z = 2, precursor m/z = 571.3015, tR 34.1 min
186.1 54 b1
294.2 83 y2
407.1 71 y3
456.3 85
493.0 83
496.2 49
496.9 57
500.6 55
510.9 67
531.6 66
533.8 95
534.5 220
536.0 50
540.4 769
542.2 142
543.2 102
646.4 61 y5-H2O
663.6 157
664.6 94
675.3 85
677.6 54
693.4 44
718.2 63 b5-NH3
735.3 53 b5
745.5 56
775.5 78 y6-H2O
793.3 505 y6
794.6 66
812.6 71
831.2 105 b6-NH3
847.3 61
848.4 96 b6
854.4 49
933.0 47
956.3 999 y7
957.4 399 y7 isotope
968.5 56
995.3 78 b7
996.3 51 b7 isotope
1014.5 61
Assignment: [Carbamidomethyl]-KYEQELFK
Match confidence: 0.80
Other candidates: K[Carbamidomethyl]YEQELFK (prob. 0.10)
Precursor neutral mass: 1140.588 Da

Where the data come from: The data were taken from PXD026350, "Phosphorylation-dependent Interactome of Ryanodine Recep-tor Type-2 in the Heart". Sample from Mus musculus. Digestion was done with trypsin. Instrument: LTQ Orbitrap Discovery; fragmentation: CID. MS2 resolution: low (0.5 m/z tolerance).